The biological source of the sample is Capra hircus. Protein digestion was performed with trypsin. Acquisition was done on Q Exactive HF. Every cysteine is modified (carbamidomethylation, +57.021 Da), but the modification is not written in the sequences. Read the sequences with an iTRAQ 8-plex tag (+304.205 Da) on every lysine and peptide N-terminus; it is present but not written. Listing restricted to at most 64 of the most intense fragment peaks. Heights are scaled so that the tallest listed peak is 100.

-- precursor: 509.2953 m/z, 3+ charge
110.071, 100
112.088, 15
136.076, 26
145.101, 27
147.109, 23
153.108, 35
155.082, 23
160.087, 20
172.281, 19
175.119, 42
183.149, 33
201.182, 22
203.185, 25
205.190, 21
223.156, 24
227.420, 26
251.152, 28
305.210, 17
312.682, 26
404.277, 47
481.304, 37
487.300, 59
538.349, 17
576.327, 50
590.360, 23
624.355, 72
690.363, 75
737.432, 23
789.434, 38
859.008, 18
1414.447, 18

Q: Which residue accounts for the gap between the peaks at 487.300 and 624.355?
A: The residue matching the gap of 137.055 is histidine (H), residue mass 137.059.

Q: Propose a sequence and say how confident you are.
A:
1. VGDNVLHLAQR 99%

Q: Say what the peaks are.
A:
110.071  Imm-H
112.088  Imm-R-NH3
175.119  y1+
305.210  cleaved tag
312.682  y5++
404.277  b1+
487.300  y4+
576.327  b3+
624.355  y5+
690.363  b4+
737.432  y6+
789.434  b5+

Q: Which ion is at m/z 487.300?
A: m/z 487.300 is y4+: the last 4 residues (LAQR), charge 1+.

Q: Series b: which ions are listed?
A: b1, b3, b4 and b5.

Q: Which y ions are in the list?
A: y1, y4, y5 and y6.

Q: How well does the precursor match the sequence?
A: Against the calculated m/z of 509.2966, the error is -2.5 ppm.